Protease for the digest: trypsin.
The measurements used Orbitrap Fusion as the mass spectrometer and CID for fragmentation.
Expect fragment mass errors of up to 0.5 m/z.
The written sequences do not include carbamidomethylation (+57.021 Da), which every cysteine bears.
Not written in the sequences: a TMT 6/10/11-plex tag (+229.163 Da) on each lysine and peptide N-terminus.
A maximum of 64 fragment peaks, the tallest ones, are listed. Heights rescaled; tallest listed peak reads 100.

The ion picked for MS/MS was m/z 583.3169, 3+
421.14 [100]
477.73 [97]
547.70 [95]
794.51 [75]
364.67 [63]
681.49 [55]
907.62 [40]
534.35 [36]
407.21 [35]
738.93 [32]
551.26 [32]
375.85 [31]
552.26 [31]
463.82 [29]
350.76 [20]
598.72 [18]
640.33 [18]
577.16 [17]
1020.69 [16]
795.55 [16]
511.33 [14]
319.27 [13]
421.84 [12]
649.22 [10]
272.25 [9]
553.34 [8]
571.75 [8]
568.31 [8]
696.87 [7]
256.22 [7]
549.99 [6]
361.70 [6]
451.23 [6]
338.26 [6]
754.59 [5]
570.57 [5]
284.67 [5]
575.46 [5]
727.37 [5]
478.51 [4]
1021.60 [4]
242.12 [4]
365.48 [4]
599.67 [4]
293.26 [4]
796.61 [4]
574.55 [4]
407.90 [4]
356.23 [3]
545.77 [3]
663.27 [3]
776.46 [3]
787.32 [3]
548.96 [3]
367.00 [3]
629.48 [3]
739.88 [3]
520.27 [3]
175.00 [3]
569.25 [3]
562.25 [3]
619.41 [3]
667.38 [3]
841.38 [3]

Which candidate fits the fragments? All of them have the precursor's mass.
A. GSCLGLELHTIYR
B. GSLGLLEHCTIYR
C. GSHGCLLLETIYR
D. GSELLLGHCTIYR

C, which is GSHGCLLLETIYR. The matched b and y ions number 9 for A, 9 for B, 21 for C and 8 for D.

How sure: 0.99
Identified fragments:
- 256.22: b3(2+)
- 284.67: b4(2+)
- 338.26: y2
- 356.23: b2-18
- 364.67: b5(2+)
- 421.14: b6(2+)
- 451.23: y3
- 477.73: b7(2+)
- 511.33: b3
- 534.35: b8(2+)
- 568.31: b4
- 569.25: b4 isotope
- 598.72: b9(2+)
- 619.41: y10(2+)
- 640.33: b10-18(2+)
- 649.22: b10(2+)
- 681.49: y5
- 776.46: y6-18
- 794.51: y6
- 795.55: y6 isotope
- 841.38: b6
- 907.62: y7
- 1020.69: y8
- 1021.60: y8 isotope